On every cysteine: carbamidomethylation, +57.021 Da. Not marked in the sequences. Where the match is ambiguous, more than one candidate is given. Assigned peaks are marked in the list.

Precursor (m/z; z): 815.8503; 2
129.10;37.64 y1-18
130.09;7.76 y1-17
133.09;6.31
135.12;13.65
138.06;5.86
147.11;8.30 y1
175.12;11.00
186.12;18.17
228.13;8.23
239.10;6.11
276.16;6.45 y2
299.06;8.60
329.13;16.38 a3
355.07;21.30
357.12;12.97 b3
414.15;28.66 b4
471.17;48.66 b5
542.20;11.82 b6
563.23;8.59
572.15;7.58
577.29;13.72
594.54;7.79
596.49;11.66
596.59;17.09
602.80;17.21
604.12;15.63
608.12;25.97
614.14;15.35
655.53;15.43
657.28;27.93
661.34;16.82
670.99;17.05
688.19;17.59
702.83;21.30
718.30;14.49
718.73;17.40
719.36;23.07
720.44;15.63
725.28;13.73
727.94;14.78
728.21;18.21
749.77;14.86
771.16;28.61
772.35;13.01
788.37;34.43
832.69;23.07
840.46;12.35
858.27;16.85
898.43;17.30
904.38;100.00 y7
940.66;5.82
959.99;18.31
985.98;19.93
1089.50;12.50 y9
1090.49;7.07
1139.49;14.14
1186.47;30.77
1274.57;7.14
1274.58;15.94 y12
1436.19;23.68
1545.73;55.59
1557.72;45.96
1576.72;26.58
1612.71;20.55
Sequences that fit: {"CN[-17.0265]VGGAGKPQNCEEK": "75%"}
Measured neutral mass: 1629.686 Da

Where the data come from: Taxonomy: Trypanosoma brucei. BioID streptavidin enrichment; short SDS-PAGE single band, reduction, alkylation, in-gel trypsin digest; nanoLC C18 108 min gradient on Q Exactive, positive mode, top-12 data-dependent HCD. Recorded for this sample: material: cells; time: bloodstream form. Enzyme: trypsin. Measured on Q Exactive. Charge deconvolution was applied to those fragments whose charge was readable.